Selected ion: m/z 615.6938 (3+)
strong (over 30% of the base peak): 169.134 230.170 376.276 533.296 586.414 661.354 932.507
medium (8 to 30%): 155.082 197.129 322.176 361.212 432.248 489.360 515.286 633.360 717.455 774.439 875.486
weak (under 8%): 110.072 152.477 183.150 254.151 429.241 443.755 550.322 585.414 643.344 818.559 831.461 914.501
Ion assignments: 376.276 (y1 +K[+229.1629]), 489.360 (y2 +I), 586.414 (y3 +P), 717.455 (y4 +M), 361.212 (b1 +[+229.1629]-M), 432.248 (b2 +A), 533.296 (b3 +T), 661.354 (b4 +Q), 774.439 (b5 +L), 875.486 (b6 +T), 932.507 (b7 +G), 515.286 (b3-H2O), 643.344 (b4-H2O), 914.501 (b7-H2O), 633.360 (a4), 155.082 (int. GP), 169.134 (int. PV-CO), 197.129 (int. PV), 254.151 (int. GPV), 230.170 (whole tag)
Assignment: [+229.1629]-MATQLTGPVMPIK[+229.1629]
Reliability: firm
Lower-ranked matches: none in contention
Modifications: a TMT 6/10/11-plex tag on the N-terminus and a TMT 6/10/11-plex tag on K13
Chemical formula: C77[13C]8H147N17[15N]2O21S2
Calculated mass: 1844.0669 Da
Observed mass: 1844.060 Da
Residues the ladder does not order: P8-V9

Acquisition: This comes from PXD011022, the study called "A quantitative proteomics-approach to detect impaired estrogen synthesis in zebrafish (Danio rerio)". The sample analysed here came from Danio rerio. Experimental condition: material: liver; time: 21 days exposure. Enzyme: trypsin. Tandem mass spectra were obtained on Q Exactive.